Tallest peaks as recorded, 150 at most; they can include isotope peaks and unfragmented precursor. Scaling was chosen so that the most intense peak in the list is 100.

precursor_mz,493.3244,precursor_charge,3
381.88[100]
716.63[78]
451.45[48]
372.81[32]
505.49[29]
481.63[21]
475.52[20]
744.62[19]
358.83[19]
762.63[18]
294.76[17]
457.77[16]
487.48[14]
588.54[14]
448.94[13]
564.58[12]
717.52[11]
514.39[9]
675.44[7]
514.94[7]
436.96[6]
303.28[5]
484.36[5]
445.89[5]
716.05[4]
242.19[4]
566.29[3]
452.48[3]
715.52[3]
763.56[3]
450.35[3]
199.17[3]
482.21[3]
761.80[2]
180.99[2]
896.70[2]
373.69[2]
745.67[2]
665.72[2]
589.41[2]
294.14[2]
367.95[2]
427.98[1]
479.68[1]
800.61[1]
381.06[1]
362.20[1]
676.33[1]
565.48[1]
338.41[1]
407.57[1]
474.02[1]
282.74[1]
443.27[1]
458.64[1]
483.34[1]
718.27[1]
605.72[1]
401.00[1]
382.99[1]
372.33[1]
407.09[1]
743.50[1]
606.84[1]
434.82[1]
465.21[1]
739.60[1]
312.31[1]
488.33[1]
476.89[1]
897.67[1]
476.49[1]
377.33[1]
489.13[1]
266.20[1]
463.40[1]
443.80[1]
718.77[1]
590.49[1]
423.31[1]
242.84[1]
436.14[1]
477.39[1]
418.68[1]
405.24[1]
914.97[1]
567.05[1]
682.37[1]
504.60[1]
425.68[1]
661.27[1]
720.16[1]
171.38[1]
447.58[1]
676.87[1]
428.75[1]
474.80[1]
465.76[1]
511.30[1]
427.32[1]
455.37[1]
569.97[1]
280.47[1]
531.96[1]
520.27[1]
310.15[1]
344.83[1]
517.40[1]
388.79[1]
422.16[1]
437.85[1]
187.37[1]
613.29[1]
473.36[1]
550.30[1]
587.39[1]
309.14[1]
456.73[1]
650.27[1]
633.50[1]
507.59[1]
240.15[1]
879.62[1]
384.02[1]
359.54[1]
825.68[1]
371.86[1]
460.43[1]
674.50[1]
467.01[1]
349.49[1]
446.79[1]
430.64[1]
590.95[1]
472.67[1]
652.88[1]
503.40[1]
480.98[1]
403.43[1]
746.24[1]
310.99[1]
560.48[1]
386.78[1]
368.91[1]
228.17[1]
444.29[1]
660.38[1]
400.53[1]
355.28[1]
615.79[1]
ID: [TMTpro]-GILQPTLK[TMTpro] (near certain)
PTMs: a TMTpro tag on the N-terminus and a TMTpro tag on K8
Theoretical neutral mass: 1476.9525 Da
Mass error: -0.8 ppm
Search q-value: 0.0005
Organism: Mus musculus
Order not shown by the fragments: G1-I2, P5-T6
Interpreted peaks: b4^2 = 358.83, y4-H2O^2 = 372.81, y4^2 = 381.88, y5-H2O^2 = 436.96, y5^2 = 445.89, b6-H2O^2 = 448.94, y1 = 451.45, y1 M+1 = 452.48, b6^2 = 457.77, b2 = 475.52, b2 M+1 = 476.49, parent-H2O^3 = 487.48, b7-H2O^2 = 505.49, b7^2 = 514.39, y2 = 564.58, y2 M+1 = 565.48, b3 = 588.54, b3 M+1 = 589.41, b4 = 716.63, b4 M+1 = 717.52, y4-H2O = 744.62, y4-H2O M+1 = 745.67, y4 = 762.63, y4 M+1 = 763.56

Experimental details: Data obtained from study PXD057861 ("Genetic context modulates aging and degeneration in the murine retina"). Sample source (organism): Mus musculus. Digest: trypsin. Peptides were fragmented with CID and the spectra were recorded on Orbitrap Eclipse. Low-resolution MS/MS; allow 0.5 m/z on fragment masses.